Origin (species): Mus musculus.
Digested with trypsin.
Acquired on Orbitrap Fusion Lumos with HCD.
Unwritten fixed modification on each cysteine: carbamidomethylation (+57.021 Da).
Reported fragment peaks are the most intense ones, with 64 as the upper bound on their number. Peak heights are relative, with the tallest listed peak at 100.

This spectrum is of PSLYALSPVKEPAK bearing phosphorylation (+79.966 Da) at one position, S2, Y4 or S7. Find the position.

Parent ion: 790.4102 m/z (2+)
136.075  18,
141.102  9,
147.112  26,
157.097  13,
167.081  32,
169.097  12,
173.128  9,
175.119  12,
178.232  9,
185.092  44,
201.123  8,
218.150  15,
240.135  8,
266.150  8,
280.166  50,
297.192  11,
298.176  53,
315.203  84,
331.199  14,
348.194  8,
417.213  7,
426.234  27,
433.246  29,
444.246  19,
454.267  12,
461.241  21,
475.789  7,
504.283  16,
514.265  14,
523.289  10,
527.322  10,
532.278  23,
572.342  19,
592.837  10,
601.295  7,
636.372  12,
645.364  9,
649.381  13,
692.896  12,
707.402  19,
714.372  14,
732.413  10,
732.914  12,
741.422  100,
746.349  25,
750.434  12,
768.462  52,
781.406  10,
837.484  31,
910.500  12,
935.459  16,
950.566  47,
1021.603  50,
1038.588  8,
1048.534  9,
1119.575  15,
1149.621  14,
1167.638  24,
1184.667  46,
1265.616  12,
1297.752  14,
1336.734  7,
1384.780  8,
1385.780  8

The peptide is PSLYALS(ph)PVKEPAK, with the modification on S7. It is S7, and not Y4, that fits b(4) at 461.241, b(5) at 532.278 and y(8) at 935.459. A modification at S7 accounts for b(2) at 185.092, b(4) at 461.241 and b(5) at 532.278, whereas one at S2 does not.

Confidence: 99%
What each peak is: 147.112 y(1), 218.150 y(2), 315.203 y(3), 444.246 y(4), 572.342 y(5), 768.462 y(7), 935.459 y(8), 1048.534 y(9), 1119.575 y(10), 185.092 b(2), 298.176 b(3), 461.241 b(4), 532.278 b(5), 645.364 b(6), 1265.616 b(11), 201.123 y(2)-NH3, 297.192 y(3)-H2O, 426.234 y(4)-H2O, 837.484 y(8)-H3PO4, 950.566 y(9)-H3PO4, 475.789 y(9)-H3PO4++, 1021.603 y(10)-H3PO4, 1184.667 y(11)-H3PO4, 592.837 y(11)-H3PO4++, 1297.752 y(12)-H3PO4, 649.381 y(12)-H3PO4++, 1384.780 y(13)-H3PO4, 692.896 y(13)-H3PO4++, 167.081 b(2)-H2O, 280.166 b(3)-H2O, 514.265 b(5)-H2O, 910.500 b(9)-H3PO4, 1038.588 b(10)-H3PO4, 1167.638 b(11)-H3PO4, 157.097 a(2), 433.246 a(4), 504.283 a(5), 741.422 parent-H3PO4++, 781.406 parent-H2O++, 141.102 int. PA-CO, 169.097 int. PA, 348.194 int. LYA, 454.267 int. PVKE, 136.075 imm Y, 1385.780 y(13)-H3PO4 iso1